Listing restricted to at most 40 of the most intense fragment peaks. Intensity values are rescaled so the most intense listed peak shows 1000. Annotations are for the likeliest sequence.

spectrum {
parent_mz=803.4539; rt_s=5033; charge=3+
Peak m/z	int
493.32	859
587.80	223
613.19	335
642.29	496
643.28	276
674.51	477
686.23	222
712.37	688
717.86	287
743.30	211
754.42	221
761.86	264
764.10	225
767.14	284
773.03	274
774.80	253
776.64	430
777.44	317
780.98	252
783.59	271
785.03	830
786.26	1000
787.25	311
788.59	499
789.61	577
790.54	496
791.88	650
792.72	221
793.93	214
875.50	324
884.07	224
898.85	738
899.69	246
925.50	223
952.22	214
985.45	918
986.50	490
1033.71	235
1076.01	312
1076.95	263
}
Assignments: y9++ = 493.32, b6+ = 613.19, y6+ = 642.29, y6+ 13C = 643.28, b13++ = 712.37, y14-H2O++ = 783.59, y7+ = 789.61, b16++ = 884.07, y16++ = 898.85, a9+ = 925.50, y9+ = 985.45, y9+ 13C = 986.50
Likeliest peptide: LVMVGLPDKPLEMPVFPLVTGR (toss-up)
Observed mass: 2407.340 Da

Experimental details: The digesting enzyme was trypsin. Fragmented using CID. MS2 resolution: low (0.5 m/z tolerance).